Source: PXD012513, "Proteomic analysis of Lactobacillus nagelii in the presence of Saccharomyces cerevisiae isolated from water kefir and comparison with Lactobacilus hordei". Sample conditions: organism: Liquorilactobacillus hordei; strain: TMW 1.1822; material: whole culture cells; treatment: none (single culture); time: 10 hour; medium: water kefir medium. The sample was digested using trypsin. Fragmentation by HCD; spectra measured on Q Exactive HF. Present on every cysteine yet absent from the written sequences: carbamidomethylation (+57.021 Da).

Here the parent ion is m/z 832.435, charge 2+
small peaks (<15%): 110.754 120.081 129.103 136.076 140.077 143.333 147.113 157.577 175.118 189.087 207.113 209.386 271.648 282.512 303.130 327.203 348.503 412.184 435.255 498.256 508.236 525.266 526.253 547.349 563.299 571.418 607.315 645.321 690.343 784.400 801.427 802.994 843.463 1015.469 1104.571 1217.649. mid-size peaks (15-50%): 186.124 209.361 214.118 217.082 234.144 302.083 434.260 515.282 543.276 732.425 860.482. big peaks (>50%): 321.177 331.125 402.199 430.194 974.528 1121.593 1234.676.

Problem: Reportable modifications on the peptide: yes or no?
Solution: No, none.

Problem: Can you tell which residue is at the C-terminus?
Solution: It is lysine (K).

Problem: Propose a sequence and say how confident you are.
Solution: SENVLFNQGQIISSK (99%)

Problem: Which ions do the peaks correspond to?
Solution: 120.081 is imm. F | 129.103 is y1-H2O | 147.113 is y1 | 186.124 is internal NV-CO | 189.087 is a2 | 214.118 is internal NV | 217.082 is b2 | 234.144 is y2 | 303.130 is a3 | 321.177 is y3 | 327.203 is internal NVL | 331.125 is b3 | 402.199 is a4 | 412.184 is b4-H2O | 430.194 is b4 | 434.260 is y4 | 515.282 is a5 | 525.266 is b5-H2O | 526.253 is b5-NH3 | 543.276 is b5 | 547.349 is y5 | 690.343 is b6 | 732.425 is y7 | 843.463 is y8-NH3 | 860.482 is y8 | 974.528 is y9 | 1104.571 is y10-NH3 | 1121.593 is y10 | 1217.649 is y11-NH3 | 1234.676 is y11

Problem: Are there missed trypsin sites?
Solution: No, none.

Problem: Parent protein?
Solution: 2,5-diketo-D-gluconic acid reductase (BSQ49_02415, A0A3Q8C8T7, Liquorilactobacillus hordei), residues 2 to 16.